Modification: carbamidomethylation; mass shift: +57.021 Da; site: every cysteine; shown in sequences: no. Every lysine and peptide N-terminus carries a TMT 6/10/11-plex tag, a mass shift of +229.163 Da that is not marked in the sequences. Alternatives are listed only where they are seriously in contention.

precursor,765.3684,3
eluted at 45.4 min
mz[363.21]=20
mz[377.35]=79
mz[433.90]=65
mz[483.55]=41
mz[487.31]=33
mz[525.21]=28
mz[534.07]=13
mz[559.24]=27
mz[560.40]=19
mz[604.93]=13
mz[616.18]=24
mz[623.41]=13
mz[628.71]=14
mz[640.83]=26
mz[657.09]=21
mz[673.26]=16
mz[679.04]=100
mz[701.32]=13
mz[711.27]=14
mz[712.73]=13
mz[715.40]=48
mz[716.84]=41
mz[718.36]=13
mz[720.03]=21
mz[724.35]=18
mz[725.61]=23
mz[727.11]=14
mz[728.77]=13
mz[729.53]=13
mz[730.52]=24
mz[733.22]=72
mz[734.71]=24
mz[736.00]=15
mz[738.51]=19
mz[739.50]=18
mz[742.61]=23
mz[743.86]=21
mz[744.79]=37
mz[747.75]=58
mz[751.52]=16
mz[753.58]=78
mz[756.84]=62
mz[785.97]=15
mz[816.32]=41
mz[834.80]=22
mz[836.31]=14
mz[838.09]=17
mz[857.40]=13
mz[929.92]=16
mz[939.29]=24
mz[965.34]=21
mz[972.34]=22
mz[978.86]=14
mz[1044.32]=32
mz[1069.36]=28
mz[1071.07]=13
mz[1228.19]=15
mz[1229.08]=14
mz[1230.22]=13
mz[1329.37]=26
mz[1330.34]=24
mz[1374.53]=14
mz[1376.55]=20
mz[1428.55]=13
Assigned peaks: 623.41 y5, 724.35 y6 +T, 939.29 y8 +TN, 1329.37 y11 +TCE, 1428.55 y12 +V, 559.24 b3 +EAE, 616.18 b4 +G, 377.35 b5++ +H, 433.90 b6++ +I, 965.34 b7 +V, 483.55 b7++, 728.77 b11++, 785.97 b12++ +N, 836.31 b13++ +T, 978.86 b16++ +GEV, 604.93 b9-H2O++, 1330.34 y11 isotope
Peptide: EAEGHIVTCETNTGEVYR
How sure: 99%
Modifications: only the fixed ones | Formula: C93[13C]4H153N26[15N]O35S | Calculated mass: 2293.0848 Da | Mass error: -0.6 ppm | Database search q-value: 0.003 | Protein's organism: Homo sapiens | Measured neutral mass: 2293.083 Da | Termini: one end was not made by the enzyme | Stretches of unproven order: E1-E3, T8-E10, G14-V16, Y17-R18

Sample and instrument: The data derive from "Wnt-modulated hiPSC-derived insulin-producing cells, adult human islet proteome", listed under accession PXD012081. The sample originates from Homo sapiens. Experimental condition: run type: fraction series; material: hiPSC-derived pancreatic endocrine cells and adult pancreatic islets (mixed in TMT pool); extract: basic pH reversed-phase peptide fraction. Peptides were generated by digestion with trypsin. Acquired on Orbitrap Fusion with CID. Fragments were measured at unit resolution, so match them within 0.5 m/z.